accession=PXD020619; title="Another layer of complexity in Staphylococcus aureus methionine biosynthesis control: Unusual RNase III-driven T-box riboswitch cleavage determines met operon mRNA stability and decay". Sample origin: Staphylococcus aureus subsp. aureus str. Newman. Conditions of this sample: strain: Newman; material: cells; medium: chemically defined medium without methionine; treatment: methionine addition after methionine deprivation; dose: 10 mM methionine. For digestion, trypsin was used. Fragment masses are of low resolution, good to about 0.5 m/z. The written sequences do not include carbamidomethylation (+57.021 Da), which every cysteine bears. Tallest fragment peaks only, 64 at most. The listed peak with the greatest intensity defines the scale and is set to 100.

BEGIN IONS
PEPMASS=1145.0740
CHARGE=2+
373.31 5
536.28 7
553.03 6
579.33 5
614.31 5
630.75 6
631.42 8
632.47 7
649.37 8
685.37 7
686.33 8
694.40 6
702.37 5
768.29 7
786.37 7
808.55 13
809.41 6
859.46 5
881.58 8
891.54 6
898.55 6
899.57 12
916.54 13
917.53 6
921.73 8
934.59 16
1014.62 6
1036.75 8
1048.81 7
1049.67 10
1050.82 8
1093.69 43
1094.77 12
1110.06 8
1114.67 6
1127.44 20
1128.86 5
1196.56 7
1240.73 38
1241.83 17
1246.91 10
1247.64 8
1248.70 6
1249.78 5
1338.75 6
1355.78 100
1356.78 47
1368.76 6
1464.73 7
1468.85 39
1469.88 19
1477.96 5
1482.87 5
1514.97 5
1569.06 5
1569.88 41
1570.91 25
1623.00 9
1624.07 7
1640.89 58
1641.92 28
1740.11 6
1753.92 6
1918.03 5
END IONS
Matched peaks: [(373.31, "y3 +IIK"), (694.40, "y6 +SAY"), (808.55, "y7 +N"), (921.73, "y8 +I"), (1036.75, "y9 +D"), (1093.69, "y10 +G"), (1240.73, "y11 +F"), (1355.78, "y12 +D"), (1468.85, "y13 +L"), (1569.88, "y14 +T"), (1640.89, "y15 +A"), (1740.11, "y16 +V"), (649.37, "b6"), (934.59, "b9 +ATL"), (1049.67, "b10 +D"), (1196.56, "b11 +F"), (1368.76, "b13 +GD"), (1753.92, "b17"), (1338.75, "y12-NH3"), (1623.00, "y15-H2O"), (631.42, "b6-H2O"), (702.37, "b7-H2O"), (916.54, "b9-H2O"), (1464.73, "b14-NH3"), (809.41, "y7 isotope"), (1050.82, "b10 isotope"), (1094.77, "y10 isotope"), (1241.83, "y11 isotope"), (1356.78, "y12 isotope"), (1469.88, "y13 isotope"), (1570.91, "y14 isotope"), (1624.07, "y15-H2O isotope"), (1641.92, "y15 isotope")]
Best hit: SFSNNVATLDFGDINSAYIIK
Reliability: 98%
Modified residues: none
Molecular formula: C103H157N25O34
Theoretical neutral mass: 2288.1325 Da
Explained intensity: 75%
Bonds covered: 13 of 20
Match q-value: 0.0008
Protein: Serine-aspartate repeat-containing protein E (sdrE, O86489)
Residues: 529-549